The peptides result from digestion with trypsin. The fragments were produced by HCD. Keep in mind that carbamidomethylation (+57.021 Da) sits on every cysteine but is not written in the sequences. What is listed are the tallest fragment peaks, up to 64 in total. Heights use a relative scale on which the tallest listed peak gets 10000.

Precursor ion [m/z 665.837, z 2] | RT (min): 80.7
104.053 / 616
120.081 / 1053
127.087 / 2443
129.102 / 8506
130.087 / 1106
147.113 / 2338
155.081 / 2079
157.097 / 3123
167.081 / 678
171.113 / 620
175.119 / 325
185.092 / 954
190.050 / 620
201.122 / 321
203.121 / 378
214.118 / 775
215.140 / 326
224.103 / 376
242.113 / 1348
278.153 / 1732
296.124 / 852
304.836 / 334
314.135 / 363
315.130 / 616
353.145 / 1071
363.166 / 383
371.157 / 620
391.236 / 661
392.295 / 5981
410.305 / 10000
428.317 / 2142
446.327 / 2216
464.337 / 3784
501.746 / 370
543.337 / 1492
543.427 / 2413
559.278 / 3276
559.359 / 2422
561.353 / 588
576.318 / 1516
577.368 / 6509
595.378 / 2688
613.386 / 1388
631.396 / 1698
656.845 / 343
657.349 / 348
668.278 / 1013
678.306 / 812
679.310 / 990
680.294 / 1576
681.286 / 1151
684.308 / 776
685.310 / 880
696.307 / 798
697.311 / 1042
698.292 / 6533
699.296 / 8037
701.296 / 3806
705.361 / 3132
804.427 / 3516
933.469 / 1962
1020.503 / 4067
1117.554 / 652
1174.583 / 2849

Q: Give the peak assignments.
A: [(147.113, "y1"), (278.153, "y2"), (391.236, "y3"), (576.318, "y5"), (705.361, "y6"), (804.427, "y7"), (933.469, "y8"), (1020.503, "y9"), (1117.554, "y10"), (559.278, "y10^2"), (1174.583, "y11"), (157.097, "b1"), (214.118, "b2"), (130.087, "y1-17"), (501.746, "y9-18^2"), (129.102, "a1"), (224.103, "GPS-18 internal"), (242.113, "GPS internal"), (296.124, "PSE-18 internal"), (314.135, "PSE internal"), (315.130, "ENA internal"), (371.157, "GPSE internal"), (104.053, "M immonium")]

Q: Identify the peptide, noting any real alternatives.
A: {"(carb)-IGPSEVENALMK": 0.99}

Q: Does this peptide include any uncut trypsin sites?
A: No, none.